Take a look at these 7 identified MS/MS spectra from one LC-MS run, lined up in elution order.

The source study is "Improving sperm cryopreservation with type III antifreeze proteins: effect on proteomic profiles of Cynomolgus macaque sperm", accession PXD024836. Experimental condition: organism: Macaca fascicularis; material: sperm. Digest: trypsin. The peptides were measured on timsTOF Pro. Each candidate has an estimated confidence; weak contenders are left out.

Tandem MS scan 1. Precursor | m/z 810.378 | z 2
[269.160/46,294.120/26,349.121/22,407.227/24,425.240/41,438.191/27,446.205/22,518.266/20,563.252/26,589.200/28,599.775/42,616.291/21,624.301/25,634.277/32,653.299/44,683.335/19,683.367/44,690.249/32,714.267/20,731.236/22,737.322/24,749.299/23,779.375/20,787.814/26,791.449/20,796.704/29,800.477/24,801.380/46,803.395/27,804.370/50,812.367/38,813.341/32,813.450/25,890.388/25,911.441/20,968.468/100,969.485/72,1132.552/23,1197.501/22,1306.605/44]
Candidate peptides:
- GSGISSYGNNPQDVPK: 90%
Identified fragments:
[269.160/46 [unknown],294.120/26 [unknown],349.121/22 [unknown],407.227/24 [unknown],425.240/41 [unknown],438.191/27 [unknown],446.205/22 [unknown],518.266/20 [unknown],563.252/26 [unknown],589.200/28 [unknown],599.775/42 [unknown],616.291/21 [unknown],624.301/25 [unknown],634.277/32 [b7-H2O],653.299/44 [y12++],683.335/19 [unknown],683.367/44 [y6],690.249/32 [unknown],714.267/20 [unknown],731.236/22 [unknown],737.322/24 [unknown],749.299/23 [unknown],779.375/20 [unknown],787.814/26 [unknown],791.449/20 [unknown],796.704/29 [unknown],800.477/24 [unknown],801.380/46 [parent-H2O++],803.395/27 [unknown],804.370/50 [unknown],812.367/38 [unknown],813.341/32 [unknown],813.450/25 [unknown],890.388/25 [unknown],911.441/20 [y8],968.468/100 [y9],969.485/72 [unknown],1132.552/23 [unknown],1197.501/22 [unknown],1306.605/44 [unknown]]

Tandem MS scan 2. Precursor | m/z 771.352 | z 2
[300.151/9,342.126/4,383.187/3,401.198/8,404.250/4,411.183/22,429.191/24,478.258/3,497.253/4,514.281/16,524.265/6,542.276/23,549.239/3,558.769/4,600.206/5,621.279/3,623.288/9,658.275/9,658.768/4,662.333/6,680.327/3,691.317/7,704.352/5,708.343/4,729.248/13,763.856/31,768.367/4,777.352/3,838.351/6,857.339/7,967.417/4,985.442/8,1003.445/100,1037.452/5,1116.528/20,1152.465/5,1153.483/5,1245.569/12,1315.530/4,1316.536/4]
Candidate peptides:
- ILYDAQM[Oxidation]AASEEGK: 90%
Identified fragments:
[300.151/9 [unknown],342.126/4 [unknown],383.187/3 [unknown],401.198/8 [unknown],404.250/4 [unknown],411.183/22 [unknown],429.191/24 [unknown],478.258/3 [unknown],497.253/4 [unknown],514.281/16 [unknown],524.265/6 [unknown],542.276/23 [unknown],549.239/3 [y5],558.769/4 [unknown],600.206/5 [unknown],621.279/3 [unknown],623.288/9 [unknown],658.275/9 [y12++],658.768/4 [unknown],662.333/6 [unknown],680.327/3 [unknown],691.317/7 [y7],704.352/5 [b6],708.343/4 [unknown],729.248/13 [unknown],763.856/31 [unknown],768.367/4 [unknown],777.352/3 [unknown],838.351/6 [y8],857.339/7 [unknown],967.417/4 [unknown],985.442/8 [unknown],1003.445/100 [unknown],1037.452/5 [y10],1116.528/20 [unknown],1152.465/5 [y11],1153.483/5 [unknown],1245.569/12 [unknown],1315.530/4 [y12],1316.536/4 [y12 13C]]

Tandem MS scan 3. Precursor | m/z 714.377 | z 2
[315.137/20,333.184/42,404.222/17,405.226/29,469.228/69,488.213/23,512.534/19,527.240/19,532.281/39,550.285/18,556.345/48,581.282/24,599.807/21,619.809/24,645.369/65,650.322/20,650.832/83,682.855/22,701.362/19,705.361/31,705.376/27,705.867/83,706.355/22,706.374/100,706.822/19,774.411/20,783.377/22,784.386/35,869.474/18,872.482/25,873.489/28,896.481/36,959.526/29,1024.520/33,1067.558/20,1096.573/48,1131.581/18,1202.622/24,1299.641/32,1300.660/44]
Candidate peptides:
- KPAGDSVQLGAAWK: 99%
Identified fragments:
[315.137/20 [unknown],333.184/42 [unknown],404.222/17 [y3],405.226/29 [unknown],469.228/69 [unknown],488.213/23 [unknown],512.534/19 [unknown],527.240/19 [PAGDSV internal],532.281/39 [y5],550.285/18 [unknown],556.345/48 [unknown],581.282/24 [unknown],599.807/21 [unknown],619.809/24 [unknown],645.369/65 [y6],650.322/20 [unknown],650.832/83 [unknown],682.855/22 [unknown],701.362/19 [unknown],705.361/31 [unknown],705.376/27 [parent-H2O++],705.867/83 [parent-NH3++],706.355/22 [unknown],706.374/100 [parent-NH3++ 13C],706.822/19 [unknown],774.411/20 [unknown],783.377/22 [unknown],784.386/35 [unknown],869.474/18 [unknown],872.482/25 [y8],873.489/28 [y8 13C],896.481/36 [b9],959.526/29 [y9],1024.520/33 [unknown],1067.558/20 [unknown],1096.573/48 [unknown],1131.581/18 [y11],1202.622/24 [y12],1299.641/32 [unknown],1300.660/44 [unknown]]

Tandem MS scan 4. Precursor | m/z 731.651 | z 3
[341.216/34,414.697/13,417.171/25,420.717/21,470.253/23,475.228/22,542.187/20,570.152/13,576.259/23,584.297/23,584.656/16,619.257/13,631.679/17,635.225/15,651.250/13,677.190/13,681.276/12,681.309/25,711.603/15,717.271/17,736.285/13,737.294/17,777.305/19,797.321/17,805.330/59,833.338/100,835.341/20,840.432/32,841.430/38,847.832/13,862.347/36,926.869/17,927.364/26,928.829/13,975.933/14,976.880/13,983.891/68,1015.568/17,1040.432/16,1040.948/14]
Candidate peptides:
- LLNENPFKC[Carbamidomethyl]EDPC[Carbamidomethyl]EGENK: 90%
Identified fragments:
[341.216/34 [b3],414.697/13 [unknown],417.171/25 [y7++],420.717/21 [unknown],470.253/23 [b4],475.228/22 [unknown],542.187/20 [unknown],570.152/13 [unknown],576.259/23 [y5],584.297/23 [b5],584.656/16 [unknown],619.257/13 [unknown],631.679/17 [unknown],635.225/15 [unknown],651.250/13 [unknown],677.190/13 [unknown],681.276/12 [unknown],681.309/25 [unknown],711.603/15 [unknown],717.271/17 [unknown],736.285/13 [y6],737.294/17 [unknown],777.305/19 [unknown],797.321/17 [unknown],805.330/59 [y13++],833.338/100 [y7],835.341/20 [unknown],840.432/32 [unknown],841.430/38 [unknown],847.832/13 [unknown],862.347/36 [y14++],926.869/17 [y15++],927.364/26 [y15++ 13C],928.829/13 [unknown],975.933/14 [unknown],976.880/13 [unknown],983.891/68 [y16++],1015.568/17 [unknown],1040.432/16 [y17++],1040.948/14 [unknown]]

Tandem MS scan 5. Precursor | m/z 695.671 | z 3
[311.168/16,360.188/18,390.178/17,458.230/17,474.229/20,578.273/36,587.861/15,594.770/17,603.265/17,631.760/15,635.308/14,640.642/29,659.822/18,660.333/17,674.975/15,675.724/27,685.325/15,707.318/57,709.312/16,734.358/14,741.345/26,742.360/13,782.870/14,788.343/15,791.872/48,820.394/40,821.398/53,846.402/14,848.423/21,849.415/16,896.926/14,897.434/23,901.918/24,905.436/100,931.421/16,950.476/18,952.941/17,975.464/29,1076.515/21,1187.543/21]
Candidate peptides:
- FQNLTYLEQQLEEHHR: 99%
Identified fragments:
[311.168/16 [unknown],360.188/18 [unknown],390.178/17 [b3],458.230/17 [unknown],474.229/20 [unknown],578.273/36 [y4],587.861/15 [unknown],594.770/17 [y9-NH3++],603.265/17 [unknown],631.760/15 [unknown],635.308/14 [unknown],640.642/29 [unknown],659.822/18 [y10++],660.333/17 [unknown],674.975/15 [unknown],675.724/27 [unknown],685.325/15 [unknown],707.318/57 [y5],709.312/16 [unknown],734.358/14 [unknown],741.345/26 [y11++],742.360/13 [unknown],782.870/14 [y12-H2O++],788.343/15 [unknown],791.872/48 [y12++],820.394/40 [y6],821.398/53 [unknown],846.402/14 [unknown],848.423/21 [y13++],849.415/16 [unknown],896.926/14 [y14-NH3++],897.434/23 [y14-NH3++ 13C],901.918/24 [unknown],905.436/100 [y14++],931.421/16 [y7-NH3],950.476/18 [unknown],952.941/17 [unknown],975.464/29 [unknown],1076.515/21 [y8],1187.543/21 [y9-H2O]]

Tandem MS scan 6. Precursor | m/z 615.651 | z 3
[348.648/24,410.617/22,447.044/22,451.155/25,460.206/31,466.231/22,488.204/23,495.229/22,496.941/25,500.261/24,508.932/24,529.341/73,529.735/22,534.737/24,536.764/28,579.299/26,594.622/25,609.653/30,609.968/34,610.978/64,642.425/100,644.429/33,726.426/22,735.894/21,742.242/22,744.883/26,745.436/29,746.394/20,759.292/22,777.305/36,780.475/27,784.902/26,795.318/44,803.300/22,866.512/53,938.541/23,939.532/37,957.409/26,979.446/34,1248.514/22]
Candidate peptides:
- EINHGEDLASHLLQLR: 90%
Identified fragments:
[348.648/24 [unknown],410.617/22 [unknown],447.044/22 [unknown],451.155/25 [unknown],460.206/31 [unknown],466.231/22 [unknown],488.204/23 [unknown],495.229/22 [unknown],496.941/25 [unknown],500.261/24 [unknown],508.932/24 [unknown],529.341/73 [y4],529.735/22 [unknown],534.737/24 [unknown],536.764/28 [unknown],579.299/26 [unknown],594.622/25 [unknown],609.653/30 [parent-H2O+++],609.968/34 [unknown],610.978/64 [unknown],642.425/100 [y5],644.429/33 [unknown],726.426/22 [unknown],735.894/21 [y13-H2O++],742.242/22 [unknown],744.883/26 [unknown],745.436/29 [unknown],746.394/20 [unknown],759.292/22 [unknown],777.305/36 [b7-H2O],780.475/27 [unknown],784.902/26 [unknown],795.318/44 [b7],803.300/22 [unknown],866.512/53 [y7],938.541/23 [unknown],939.532/37 [unknown],957.409/26 [unknown],979.446/34 [b9],1248.514/22 [unknown]]

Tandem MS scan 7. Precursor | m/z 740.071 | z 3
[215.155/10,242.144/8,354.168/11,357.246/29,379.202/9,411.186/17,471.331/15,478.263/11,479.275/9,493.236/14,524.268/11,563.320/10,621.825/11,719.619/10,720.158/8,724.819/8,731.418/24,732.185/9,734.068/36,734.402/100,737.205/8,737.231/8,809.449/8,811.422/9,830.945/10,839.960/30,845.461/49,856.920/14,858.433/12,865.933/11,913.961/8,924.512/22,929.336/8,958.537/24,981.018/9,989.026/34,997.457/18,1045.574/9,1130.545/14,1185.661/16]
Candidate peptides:
- QLEGINQHINLLNSSSIPLK: 90%
Identified fragments:
[215.155/10 [unknown],242.144/8 [b2],354.168/11 [b3-NH3],357.246/29 [y3],379.202/9 [QHI internal],411.186/17 [b4-NH3],471.331/15 [unknown],478.263/11 [unknown],479.275/9 [unknown],493.236/14 [unknown],524.268/11 [b5-NH3],563.320/10 [unknown],621.825/11 [b11-H2O++],719.619/10 [unknown],720.158/8 [unknown],724.819/8 [unknown],731.418/24 [y7],732.185/9 [unknown],734.068/36 [parent-H2O+++],734.402/100 [parent-NH3+++],737.205/8 [unknown],737.231/8 [unknown],809.449/8 [unknown],811.422/9 [unknown],830.945/10 [y15-NH3++],839.960/30 [unknown],845.461/49 [y8],856.920/14 [unknown],858.433/12 [unknown],865.933/11 [b16-H2O++],913.961/8 [unknown],924.512/22 [y17++],929.336/8 [unknown],958.537/24 [y9],981.018/9 [unknown],989.026/34 [y18++],997.457/18 [unknown],1045.574/9 [y19++],1130.545/14 [b10-NH3],1185.661/16 [y11]]